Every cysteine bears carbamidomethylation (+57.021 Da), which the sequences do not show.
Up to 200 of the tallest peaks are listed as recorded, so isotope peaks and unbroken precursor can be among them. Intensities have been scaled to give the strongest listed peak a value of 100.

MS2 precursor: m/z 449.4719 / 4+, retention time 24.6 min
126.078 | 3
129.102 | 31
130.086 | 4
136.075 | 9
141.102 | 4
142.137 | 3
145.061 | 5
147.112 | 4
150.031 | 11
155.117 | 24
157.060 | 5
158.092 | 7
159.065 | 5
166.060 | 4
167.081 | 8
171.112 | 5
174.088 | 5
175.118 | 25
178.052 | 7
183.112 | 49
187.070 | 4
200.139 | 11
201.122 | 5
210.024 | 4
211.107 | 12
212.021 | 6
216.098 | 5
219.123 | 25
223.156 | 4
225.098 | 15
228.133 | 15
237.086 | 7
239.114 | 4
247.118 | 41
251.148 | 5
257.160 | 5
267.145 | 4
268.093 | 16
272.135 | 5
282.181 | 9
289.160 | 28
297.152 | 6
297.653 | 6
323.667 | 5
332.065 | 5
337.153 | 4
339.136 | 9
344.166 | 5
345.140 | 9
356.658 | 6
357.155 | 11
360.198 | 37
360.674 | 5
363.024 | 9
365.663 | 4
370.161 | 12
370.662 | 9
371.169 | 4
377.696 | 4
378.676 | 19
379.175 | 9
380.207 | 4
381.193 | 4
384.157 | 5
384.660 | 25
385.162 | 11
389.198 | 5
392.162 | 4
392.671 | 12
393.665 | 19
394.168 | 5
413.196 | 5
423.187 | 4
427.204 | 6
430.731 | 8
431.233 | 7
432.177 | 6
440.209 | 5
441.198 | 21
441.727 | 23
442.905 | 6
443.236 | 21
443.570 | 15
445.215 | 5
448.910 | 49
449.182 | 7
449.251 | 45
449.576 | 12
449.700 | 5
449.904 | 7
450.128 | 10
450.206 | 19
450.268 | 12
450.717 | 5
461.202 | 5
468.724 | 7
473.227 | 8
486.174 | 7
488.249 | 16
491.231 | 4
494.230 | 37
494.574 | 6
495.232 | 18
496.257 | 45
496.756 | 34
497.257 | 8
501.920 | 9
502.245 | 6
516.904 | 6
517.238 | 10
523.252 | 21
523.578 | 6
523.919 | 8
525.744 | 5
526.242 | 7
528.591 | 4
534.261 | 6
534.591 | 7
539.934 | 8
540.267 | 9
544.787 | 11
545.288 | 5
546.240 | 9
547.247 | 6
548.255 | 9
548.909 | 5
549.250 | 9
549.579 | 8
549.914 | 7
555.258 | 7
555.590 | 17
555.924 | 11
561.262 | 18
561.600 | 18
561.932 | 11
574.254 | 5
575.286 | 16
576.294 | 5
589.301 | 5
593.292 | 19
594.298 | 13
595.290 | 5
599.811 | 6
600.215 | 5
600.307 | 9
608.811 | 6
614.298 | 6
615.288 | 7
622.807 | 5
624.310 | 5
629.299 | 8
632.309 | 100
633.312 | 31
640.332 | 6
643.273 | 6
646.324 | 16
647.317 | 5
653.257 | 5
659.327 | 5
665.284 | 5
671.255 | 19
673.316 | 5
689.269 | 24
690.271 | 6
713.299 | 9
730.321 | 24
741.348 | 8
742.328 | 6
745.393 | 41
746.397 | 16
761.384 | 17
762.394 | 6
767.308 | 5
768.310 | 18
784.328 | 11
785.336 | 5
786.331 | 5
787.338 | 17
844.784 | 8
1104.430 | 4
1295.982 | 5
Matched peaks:
m/z 158.092: y1-NH3
m/z 175.118: y1
m/z 200.139: a2
m/z 211.107: b2-NH3
m/z 228.133: b2
m/z 272.135: y2-NH3
m/z 289.160: y2
m/z 297.152: b3-H2O
m/z 357.155: b6++
m/z 360.198: y3
m/z 384.157: b7-NH3++
m/z 392.671: b7++
m/z 440.209: b8-H2O++
m/z 445.215: prec-NH3++++
m/z 486.174: internal NSHM(+15.99)
m/z 523.252: y14+++
m/z 525.744: b9++
m/z 561.262: y15+++
m/z 561.600: y15+++ isotope
m/z 561.932: y15+++ 2nd isotope
m/z 575.286: y5
m/z 576.294: y5 isotope
m/z 614.298: y6-H2O
m/z 615.288: y6-NH3
m/z 632.309: y6
m/z 633.312: y6 isotope
m/z 713.299: b6
m/z 745.393: y7
m/z 746.397: y7 isotope
m/z 767.308: b7-NH3
Peptide call: LNSHM(+15.99)NALH(+15.99)LGSQANR, 55%

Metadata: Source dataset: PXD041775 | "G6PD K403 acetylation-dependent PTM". Species of origin: Homo sapiens. Conditions of this sample: strain: HEK293T; material: immunoprecipitated Flag-tagged G6PD (gel band); extract: anti-Flag immunoprecipitation, in-gel tryptic digest. The protease used was trypsin. Acquisition: HCD on Q Exactive.